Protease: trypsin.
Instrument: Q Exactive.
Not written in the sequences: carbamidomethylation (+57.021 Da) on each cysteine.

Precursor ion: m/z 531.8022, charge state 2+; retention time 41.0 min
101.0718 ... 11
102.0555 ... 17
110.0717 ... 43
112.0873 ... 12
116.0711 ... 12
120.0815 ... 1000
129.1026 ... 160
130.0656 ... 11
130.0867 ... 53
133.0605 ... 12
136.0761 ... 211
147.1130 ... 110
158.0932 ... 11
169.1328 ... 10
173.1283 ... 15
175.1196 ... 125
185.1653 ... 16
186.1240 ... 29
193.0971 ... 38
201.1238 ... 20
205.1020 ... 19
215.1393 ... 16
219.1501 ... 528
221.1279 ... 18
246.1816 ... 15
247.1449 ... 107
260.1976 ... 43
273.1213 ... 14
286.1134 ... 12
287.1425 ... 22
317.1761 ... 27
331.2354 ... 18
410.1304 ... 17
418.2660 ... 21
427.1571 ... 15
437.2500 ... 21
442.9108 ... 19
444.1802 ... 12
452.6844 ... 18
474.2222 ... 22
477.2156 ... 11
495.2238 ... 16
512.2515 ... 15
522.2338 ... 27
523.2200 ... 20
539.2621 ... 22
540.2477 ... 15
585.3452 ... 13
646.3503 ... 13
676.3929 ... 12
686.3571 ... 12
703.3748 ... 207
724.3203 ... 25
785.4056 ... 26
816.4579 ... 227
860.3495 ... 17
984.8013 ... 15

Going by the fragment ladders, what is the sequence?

The uncharged mass of the precursor at m/z 531.8022 (2+) is 1061.590 Da.

y ions read from the C-terminal end; the starting point is water plus a proton (19.018):
y1 147.1130: +128.0952 = K
y2 260.1976: +113.0846 = L/I
y3 331.2354: +71.0378 = A
y4 418.2660: +87.0306 = S
y6 646.3503: +228.0843 = a gap that could be M + P, or N + N
y7 703.3748: +57.0245 = G
y8 816.4579: +113.0831 = L/I
Subtracting the last y ion from MH+: 246.14 = a gap that could be F + V

So far the sequence reads <246.14>LG<228.0843>SALK, with masses in place of the unread parts. Mass does not tell L from I, so L stands for either.

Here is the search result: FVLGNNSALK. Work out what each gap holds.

246.14: FV, 246.137 by calculation
228.0843: NN, 228.086 by calculation
Whole peptide: calculated 1061.587 Da, measured 1061.590.

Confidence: almost certain
Annotated peaks:
120.08	immonium F
219.15	a2
816.46	y8
703.37	y7
129.10	y1-H2O
147.11	y1
247.14	b2
130.09	y1-NH3
260.20	y2
418.27	y4
331.24	y3
273.12	internal-NSA
646.35	y6
286.11	internal-GNN